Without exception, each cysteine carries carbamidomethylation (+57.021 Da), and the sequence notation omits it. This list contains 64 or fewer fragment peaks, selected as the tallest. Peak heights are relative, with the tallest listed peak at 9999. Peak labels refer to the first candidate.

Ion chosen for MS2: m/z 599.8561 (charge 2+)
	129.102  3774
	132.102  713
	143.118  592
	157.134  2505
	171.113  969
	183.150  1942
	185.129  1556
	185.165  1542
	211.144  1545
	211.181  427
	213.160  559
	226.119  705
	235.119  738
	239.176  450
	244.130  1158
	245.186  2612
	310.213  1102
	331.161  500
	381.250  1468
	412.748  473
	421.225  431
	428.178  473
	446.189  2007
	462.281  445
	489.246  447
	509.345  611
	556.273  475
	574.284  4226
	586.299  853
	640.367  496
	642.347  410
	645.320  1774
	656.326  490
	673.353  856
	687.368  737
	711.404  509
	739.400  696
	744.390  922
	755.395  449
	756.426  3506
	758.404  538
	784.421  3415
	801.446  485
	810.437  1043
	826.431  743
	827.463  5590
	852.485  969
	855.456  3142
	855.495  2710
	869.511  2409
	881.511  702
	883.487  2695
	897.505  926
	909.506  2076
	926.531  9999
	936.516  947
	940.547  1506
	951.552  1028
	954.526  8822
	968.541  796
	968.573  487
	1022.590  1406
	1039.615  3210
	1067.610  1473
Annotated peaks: 926.531 = a9, 954.526 = b9, 574.284 = b5, 756.426 = a7, 784.421 = b7, 1039.615 = a10, 855.495 = a8, 883.487 = b8, 245.186 = y2, 446.189 = b4, 1067.610 = b10, 381.250 = internal PIVA, 244.130 = b2, 310.213 = internal PIV, 936.516 = b9-H2O, 132.102 = y1, 226.119 = b2-H2O, 331.161 = b3, 556.273 = b5-H2O, 428.178 = b4-H2O
Interpretation: KDSDKPIVAIL (99%)
Mods: none | Calculated mass: 1197.6969 Da | Mass error: +0.6 ppm | Matched intensity: 51% | From protein: Protein disulfide-isomerase (pdi-3, G5ED07) | Location: 309-319 | Precursor neutral mass: 1197.698 Da | Peptide ends: one end was not made by the enzyme

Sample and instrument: The sample was sourced from Caenorhabditis elegans. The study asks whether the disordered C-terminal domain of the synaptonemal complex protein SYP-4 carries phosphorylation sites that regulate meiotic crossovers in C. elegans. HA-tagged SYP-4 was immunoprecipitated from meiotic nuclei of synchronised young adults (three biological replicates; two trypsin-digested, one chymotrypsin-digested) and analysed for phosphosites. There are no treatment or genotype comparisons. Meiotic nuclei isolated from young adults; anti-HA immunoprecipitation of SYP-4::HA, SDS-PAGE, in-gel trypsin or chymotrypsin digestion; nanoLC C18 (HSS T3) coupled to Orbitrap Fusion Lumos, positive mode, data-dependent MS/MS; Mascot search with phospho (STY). Sample conditions: strain: syp-4::ha(ie29); gfp::cosa-1(meIs8); genotype: HA-tagged SYP-4, GFP-tagged COSA-1; material: meiotic nuclei from germline; time: young adult (48 hours after L1); medium: peptone-enriched nematode growth medium with E. coli OP50; treatment: bait: anti-HA antibody (SYP-4::HA); extract: anti-HA immunoprecipitation, in-gel digestion. Protease: chymotrypsin.